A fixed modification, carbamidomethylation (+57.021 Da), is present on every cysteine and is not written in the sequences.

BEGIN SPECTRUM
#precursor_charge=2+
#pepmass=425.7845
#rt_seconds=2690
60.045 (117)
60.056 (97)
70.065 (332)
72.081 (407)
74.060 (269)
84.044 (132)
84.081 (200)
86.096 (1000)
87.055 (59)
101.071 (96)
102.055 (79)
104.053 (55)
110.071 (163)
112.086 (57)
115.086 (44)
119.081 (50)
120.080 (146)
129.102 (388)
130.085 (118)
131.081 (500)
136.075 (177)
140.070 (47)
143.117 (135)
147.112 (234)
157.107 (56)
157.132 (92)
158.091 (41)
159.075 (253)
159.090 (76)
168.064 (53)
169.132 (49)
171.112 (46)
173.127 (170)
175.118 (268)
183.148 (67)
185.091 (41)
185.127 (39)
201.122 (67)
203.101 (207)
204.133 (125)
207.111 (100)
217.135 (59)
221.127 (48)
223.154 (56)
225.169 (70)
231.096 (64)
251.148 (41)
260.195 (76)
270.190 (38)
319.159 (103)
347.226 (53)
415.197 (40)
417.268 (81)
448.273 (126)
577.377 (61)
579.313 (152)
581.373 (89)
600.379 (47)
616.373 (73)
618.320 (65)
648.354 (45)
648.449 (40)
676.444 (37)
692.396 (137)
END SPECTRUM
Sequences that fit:
  RLPPLVR, probability 85%
PTMs: none
Share of listed intensity explained: 30%
Bond coverage: 3 of 6
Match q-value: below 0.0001
Taxon: Sparus aurata
Observed mass: 849.554 Da
Ions assigned: Imm-P = 70.065, Imm-V = 72.081, Imm-L/I = 86.096, Imm-R-NH3 = 112.086, y1-H2O = 157.107, y1-NH3 = 158.091, y1 = 175.118, b2 = 270.190, p-NH3^2+ = 417.268, b5 = 577.377, y5 = 581.373, a6 = 648.449, b6 = 676.444

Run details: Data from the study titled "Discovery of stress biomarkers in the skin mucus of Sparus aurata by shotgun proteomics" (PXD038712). Sampled organism(s): Sparus aurata. The sample was digested using trypsin. MS instrument: Q Exactive.